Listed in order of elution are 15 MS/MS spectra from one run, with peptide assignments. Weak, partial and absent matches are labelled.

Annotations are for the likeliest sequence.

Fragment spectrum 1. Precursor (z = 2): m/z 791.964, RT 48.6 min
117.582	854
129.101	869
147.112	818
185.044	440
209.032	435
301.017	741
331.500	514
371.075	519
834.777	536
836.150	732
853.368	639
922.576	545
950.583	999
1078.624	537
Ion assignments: 147.112 = y1 +K, 950.583 = b10, 1078.624 = b11 +Q, 129.101 = y1-H2O
Match: GRGPVATVLVQSGTLK
Posterior probability: 60%

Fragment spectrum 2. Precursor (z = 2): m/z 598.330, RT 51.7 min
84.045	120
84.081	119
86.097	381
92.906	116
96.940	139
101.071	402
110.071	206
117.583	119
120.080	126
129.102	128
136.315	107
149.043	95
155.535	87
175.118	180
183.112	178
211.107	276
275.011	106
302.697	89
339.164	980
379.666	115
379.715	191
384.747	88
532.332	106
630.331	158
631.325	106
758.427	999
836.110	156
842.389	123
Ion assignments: 758.427 = y7, 379.715 = y7 2+, 211.107 = b2 +(pyro)-QV, 339.164 = b3 +Q, 129.102 = y1-H2O, 84.045 = a1, 183.112 = a2, 84.081 = imm(K-NH3), 101.071 = imm(Q), 120.080 = imm(F)
Match: (pyro)-QVQVPGFRPGK
Posterior probability: 90%
Chemical formula: C55H86N16O14

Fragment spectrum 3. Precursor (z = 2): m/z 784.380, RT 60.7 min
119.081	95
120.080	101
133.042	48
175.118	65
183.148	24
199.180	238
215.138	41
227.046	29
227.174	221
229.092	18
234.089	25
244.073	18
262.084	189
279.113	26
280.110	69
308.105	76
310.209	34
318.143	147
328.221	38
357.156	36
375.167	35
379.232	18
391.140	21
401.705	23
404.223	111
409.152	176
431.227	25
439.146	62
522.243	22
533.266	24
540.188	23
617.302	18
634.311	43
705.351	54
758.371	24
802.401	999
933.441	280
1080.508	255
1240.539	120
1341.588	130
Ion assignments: 175.118 = y1 +R, 404.223 = y4 +GTA, 533.266 = y5 +E, 634.311 = y6 +T, 705.351 = y7 +A, 802.401 = y8 +P, 401.705 = y8 2+, 933.441 = y9 +M, 1080.508 = y10 +F, 1240.539 = y11 +C(cam), 1341.588 = y12 +T, 227.174 = b2 +IL, 328.221 = b3 +T, 310.209 = b3-H2O, 199.180 = a2, 215.138 = int. LT, 234.089 = int. TC(cam)-CO, 244.073 = int. TC(cam)-H2O, 262.084 = int. TC(cam), 279.113 = int. FM, 280.110 = int. C(cam)F-CO, 308.105 = int. C(cam)F, 357.156 = int. LTC(cam)-H2O, 375.167 = int. LTC(cam), 391.140 = int. TC(cam)F-H2O, 409.152 = int. TC(cam)F, 439.146 = int. C(cam)FM, 540.188 = int. TC(cam)FM, 120.080 = imm(F), 133.042 = imm(C(cam))
Match: ILTC(cam)FMPATEGTAR
Posterior probability: 99%
Chemical formula: C67H110N18O21S2

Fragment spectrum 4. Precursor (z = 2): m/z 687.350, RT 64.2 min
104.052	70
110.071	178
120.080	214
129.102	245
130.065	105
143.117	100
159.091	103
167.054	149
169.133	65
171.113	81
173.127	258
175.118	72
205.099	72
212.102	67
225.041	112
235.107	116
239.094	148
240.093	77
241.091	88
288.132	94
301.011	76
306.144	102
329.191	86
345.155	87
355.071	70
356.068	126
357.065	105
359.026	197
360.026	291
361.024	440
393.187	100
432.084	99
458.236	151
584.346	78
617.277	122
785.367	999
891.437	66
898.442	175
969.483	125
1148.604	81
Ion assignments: 175.118 = y1 +R, 329.191 = y3 +PG, 617.277 = y6 +GC(cam)A, 785.367 = y8 +PA, 393.187 = y8 2+, 898.442 = y9 +L, 969.483 = y10 +A, 171.113 = b2 +GL, 458.236 = b5-H2O, 143.117 = a2, 288.132 = int. SFA-H2O, 306.144 = int. SFA, 120.080 = imm(F)
Match: GLSFALPAGC(cam)APGR
Posterior probability: 99%
Chemical formula: C60H96N18O17S

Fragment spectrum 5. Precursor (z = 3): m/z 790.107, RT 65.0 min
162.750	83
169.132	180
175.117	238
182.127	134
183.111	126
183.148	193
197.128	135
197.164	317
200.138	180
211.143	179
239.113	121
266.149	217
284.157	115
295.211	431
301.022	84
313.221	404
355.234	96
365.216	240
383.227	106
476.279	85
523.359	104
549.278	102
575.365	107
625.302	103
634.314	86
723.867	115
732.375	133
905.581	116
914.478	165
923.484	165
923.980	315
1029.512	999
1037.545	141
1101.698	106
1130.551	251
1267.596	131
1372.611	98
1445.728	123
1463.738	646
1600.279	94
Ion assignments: 175.117 = y1 +R, 1029.512 = y9, 1130.551 = y10 +T, 634.314 = y11 2+ +H, 1463.738 = y13 +PV, 732.375 = y13 2+, 923.484 = y17 2+, 200.138 = b2 +KA, 313.221 = b3 +I, 523.359 = b5 +PL, 905.581 = b9, 1101.698 = b11 +PV, 625.302 = y11-H2O 2+, 1445.728 = y13-H2O, 723.867 = y13-NH3 2+, 914.478 = y17-H2O 2+, 182.127 = b2-H2O, 183.111 = b2-NH3, 295.211 = b3-H2O, 197.128 = b4-NH3 2+, 183.148 = int. IP-CO, 211.143 = int. IP, 239.113 = int. HT, 266.149 = int. PVS-H2O, 284.157 = int. PVS, 383.227 = int. PVSV, 923.980 = y17 2+ isotope
Match: KAIPLPVSVPVHTPLMQQAADR
Posterior probability: 90%
Chemical formula: C106H178N30O29S

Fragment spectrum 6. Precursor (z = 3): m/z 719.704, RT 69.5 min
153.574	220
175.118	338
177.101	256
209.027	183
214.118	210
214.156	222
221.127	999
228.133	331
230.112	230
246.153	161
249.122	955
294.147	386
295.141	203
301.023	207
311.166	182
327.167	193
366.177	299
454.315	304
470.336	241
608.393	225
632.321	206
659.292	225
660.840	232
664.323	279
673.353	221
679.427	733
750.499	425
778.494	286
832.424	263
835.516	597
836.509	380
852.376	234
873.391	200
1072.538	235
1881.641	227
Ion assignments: 175.118 = y1 +R, 230.112 = y3 2+ +M(ox)H, 659.292 = y5 +EA, 1072.538 = y9, 664.323 = y12 2+ +PGT, 249.122 = b2 +TF, 632.321 = y12-CH4SO 2+, 832.424 = y16-H2O 2+, 221.127 = a2, 327.167 = int. PGTA
Match: TFVQILAGPGTAQTLEAM(ox)HR
Posterior probability: 90%
Chemical formula: C94H153N27O29S

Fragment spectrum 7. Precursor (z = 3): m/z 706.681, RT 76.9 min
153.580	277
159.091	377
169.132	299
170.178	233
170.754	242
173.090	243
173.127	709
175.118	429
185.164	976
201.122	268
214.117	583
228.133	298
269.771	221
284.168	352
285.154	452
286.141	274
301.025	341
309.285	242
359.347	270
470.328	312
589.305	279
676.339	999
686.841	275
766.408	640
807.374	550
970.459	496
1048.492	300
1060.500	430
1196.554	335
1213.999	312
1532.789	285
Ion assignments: 284.168 = y2 +HK, 589.305 = y5 +FSA, 676.339 = y6 +S, 807.374 = y7 +M, 766.408 = b7, 970.459 = b9 +M(ox)G
Match: IPVNVQDM(ox)GIDLMSFSAHK
Posterior probability: 90%
Chemical formula: C92H148N24O29S2

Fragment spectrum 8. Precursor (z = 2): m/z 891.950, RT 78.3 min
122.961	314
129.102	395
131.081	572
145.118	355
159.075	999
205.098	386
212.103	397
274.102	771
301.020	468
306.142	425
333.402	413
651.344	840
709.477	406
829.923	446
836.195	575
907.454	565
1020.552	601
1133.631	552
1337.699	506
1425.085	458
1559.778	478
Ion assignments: 651.344 = y6, 907.454 = y8 +QQ, 1020.552 = y9 +L, 1133.631 = y10 +L, 1337.699 = y12 +GF, 159.075 = b2 +SA, 274.102 = b3 +D, 129.102 = y1-H2O, 131.081 = a2, 205.098 = int. GF, 306.142 = int. TGF
Match: SADATGFLLQQGFSNVK
Posterior probability: 90%
Chemical formula: C79H123N21O26

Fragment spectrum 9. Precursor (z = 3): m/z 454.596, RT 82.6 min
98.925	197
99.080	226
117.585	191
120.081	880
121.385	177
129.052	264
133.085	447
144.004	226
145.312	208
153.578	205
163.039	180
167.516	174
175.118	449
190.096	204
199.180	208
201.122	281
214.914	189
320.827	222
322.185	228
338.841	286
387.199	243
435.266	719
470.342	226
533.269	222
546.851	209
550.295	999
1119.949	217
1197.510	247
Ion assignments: 175.118 = y1 +R, 322.185 = y2 +F, 435.266 = y3 +L, 550.295 = y4 +D, 533.269 = y4-NH3, 120.081 = imm(F)
Match: GKLIESALDLFR
Posterior probability: 90%
Chemical formula: C62H104N16O18

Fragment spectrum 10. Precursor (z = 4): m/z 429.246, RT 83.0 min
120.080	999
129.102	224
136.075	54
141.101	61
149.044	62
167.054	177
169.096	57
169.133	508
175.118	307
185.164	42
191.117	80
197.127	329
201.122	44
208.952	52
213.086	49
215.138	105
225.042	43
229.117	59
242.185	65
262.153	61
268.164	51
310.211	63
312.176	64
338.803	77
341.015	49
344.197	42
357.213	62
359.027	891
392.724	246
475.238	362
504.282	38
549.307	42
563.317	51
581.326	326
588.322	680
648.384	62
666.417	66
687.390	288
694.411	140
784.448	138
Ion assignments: 175.118 = y1 +R, 312.176 = y2 +H, 475.238 = y3 +Y, 588.322 = y4 +L, 687.390 = y5 +V, 344.197 = y5 2+, 784.448 = y6 +P, 392.724 = y6 2+, 262.153 = y6 3+, 581.326 = b5-H2O, 694.411 = b6-H2O, 215.138 = a2, 141.101 = int. AP-CO, 169.096 = int. AP, 169.133 = int. PV-CO, 197.127 = int. PV, 201.122 = int. DL-CO, 229.117 = int. DL, 242.185 = int. LK, 268.164 = int. APV, 310.211 = int. PVL, 357.213 = int. LKD, 504.282 = int. KDLF, 120.080 = imm(F), 136.075 = imm(Y)
Match: ELLKDLFAPVLYHR
Posterior probability: 90%
Chemical formula: C82H128N20O20

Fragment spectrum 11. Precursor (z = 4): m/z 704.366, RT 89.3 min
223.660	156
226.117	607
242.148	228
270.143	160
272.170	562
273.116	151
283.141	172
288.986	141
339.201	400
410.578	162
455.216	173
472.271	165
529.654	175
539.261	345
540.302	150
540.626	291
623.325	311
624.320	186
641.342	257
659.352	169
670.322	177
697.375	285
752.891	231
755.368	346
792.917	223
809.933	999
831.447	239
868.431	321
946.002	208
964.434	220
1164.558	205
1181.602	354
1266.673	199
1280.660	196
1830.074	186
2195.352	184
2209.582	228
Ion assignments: 868.431 = y7, 1181.602 = y10 +EAI, 1280.660 = y11 +V, 697.375 = y12 2+ +L, 809.933 = y14 2+ +PQ, 273.116 = b3 +GNT, 1164.558 = y10-NH3, 752.891 = y13-NH3 2+, 964.434 = b9-H2O, 339.201 = int. PQL
Match: GNTTLQFYGLTPQLVEAIADRNHQK
Posterior probability: 90%
Chemical formula: C124H196N36O39

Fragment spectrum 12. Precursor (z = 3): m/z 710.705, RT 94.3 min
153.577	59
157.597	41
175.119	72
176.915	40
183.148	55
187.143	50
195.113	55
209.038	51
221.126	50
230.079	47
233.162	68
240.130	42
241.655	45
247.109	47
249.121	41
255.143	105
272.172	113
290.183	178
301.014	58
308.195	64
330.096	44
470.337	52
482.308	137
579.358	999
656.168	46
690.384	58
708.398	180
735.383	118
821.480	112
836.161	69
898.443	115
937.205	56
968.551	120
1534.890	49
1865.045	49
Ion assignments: 175.119 = y1 +R, 272.172 = y2 +P, 482.308 = y4 +PI, 241.655 = y4 2+, 579.358 = y5 +P, 290.183 = y5 2+, 708.398 = y6 +E, 821.480 = y7 +L, 968.551 = y8 +F, 735.383 = b7, 898.443 = b8 +Y, 255.143 = y2-NH3, 690.384 = y6-H2O, 195.113 = int. PP, 221.126 = int. TF-CO, 249.121 = int. TF, 308.195 = int. PPI
Match: KMAVSAFYYTFLEPPIPR
Posterior probability: 99%
Chemical formula: C103H152N22O25S

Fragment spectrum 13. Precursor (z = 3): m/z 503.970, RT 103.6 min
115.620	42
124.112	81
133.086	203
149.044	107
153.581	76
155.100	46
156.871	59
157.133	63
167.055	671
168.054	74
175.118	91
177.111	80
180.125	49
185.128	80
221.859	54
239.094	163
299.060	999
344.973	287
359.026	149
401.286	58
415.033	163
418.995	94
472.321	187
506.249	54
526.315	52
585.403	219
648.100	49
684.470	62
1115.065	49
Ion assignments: 175.118 = y1 +R, 401.286 = y3 +LI, 472.321 = y4 +A, 585.403 = y5 +I, 684.470 = y6 +V, 185.128 = b2 +IA, 157.133 = a2
Match: IALDNLDAVIALIR
Posterior probability: 90%
Chemical formula: C68H120N18O20

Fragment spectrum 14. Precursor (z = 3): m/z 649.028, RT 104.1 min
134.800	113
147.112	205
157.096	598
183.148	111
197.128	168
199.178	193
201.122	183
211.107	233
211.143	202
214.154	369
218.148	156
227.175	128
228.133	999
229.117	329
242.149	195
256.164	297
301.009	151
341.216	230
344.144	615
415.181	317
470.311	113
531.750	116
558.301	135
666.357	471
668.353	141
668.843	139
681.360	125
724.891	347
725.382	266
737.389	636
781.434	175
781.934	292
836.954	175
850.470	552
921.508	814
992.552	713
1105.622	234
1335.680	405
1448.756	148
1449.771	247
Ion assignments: 147.112 = y1 +K, 218.148 = y2 +A, 666.357 = y5 +YRE, 737.389 = y6 +A, 850.470 = y7 +L, 921.508 = y8 +A, 992.552 = y9 +A, 1105.622 = y10 +L, 1335.680 = y12 +DD, 668.353 = y12 2+, 1448.756 = y13 +L, 724.891 = y13 2+, 781.434 = y14 2+ +I, 157.096 = b2 +GV, 256.164 = b3 +V, 201.122 = y2-NH3, 836.954 = y15-NH3 2+, 199.178 = int. IL-CO, 214.154 = int. QI-CO, 227.175 = int. IL, 228.133 = int. VQ, 229.117 = int. LD, 242.149 = int. QI, 341.216 = int. VQI, 344.144 = int. LDD, 415.181 = int. DDLA, 781.934 = y14 2+ isotope, 1449.771 = y13 isotope
Match: GVVQILDDLAALAYREAK
Posterior probability: 99%
Chemical formula: C87H145N23O27

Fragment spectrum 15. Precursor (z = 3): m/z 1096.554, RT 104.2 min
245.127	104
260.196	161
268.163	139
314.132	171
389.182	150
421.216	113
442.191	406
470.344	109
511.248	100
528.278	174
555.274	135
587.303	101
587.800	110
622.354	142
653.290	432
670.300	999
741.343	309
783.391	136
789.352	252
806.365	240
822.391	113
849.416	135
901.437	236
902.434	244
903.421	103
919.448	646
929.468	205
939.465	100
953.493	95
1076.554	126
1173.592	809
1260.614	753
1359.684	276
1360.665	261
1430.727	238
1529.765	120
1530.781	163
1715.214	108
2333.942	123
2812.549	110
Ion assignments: 260.196 = y2 +LK, 268.163 = y4 2+ +QF, 622.354 = y5 +S, 929.468 = y8 +GSY, 1076.554 = y9 +F, 1173.592 = y10 +P, 587.303 = y10 2+, 1260.614 = y11 +S, 1359.684 = y12 +V, 1430.727 = y13 +A, 528.278 = b6, 806.365 = b8 +YD, 919.448 = b9 +L, 511.248 = b6-NH3, 789.352 = b8-NH3, 901.437 = b9-H2O, 902.434 = b9-NH3, 245.127 = int. PF, 314.132 = int. PTD, 389.182 = int. SPFG, 442.191 = int. PTDQ, 555.274 = int. PTDQL, 670.300 = int. PTDQLD, 587.800 = y10 2+ isotope
Match: ITAAGNYDLPTDQLDAVVAVSPFGSYSQFLK
Posterior probability: 90%
Chemical formula: C150H227N35O48

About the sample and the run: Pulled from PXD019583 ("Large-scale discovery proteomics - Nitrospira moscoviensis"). Biological source: Nitrospira moscoviensis. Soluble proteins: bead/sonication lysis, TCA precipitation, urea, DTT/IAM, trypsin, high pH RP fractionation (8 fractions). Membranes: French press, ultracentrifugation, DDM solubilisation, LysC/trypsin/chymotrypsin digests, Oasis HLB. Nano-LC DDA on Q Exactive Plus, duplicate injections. The sample: run type: fraction series; strain: M-1; genome: NZ_CP011801.1; material: cells; medium: NOB mineral salts medium with nitrite; setting: membrane bioreactor, steady state; extract: soluble protein fraction, high pH reversed-phase fractionated; fraction: high pH fraction 7. Cleaved with trypsin.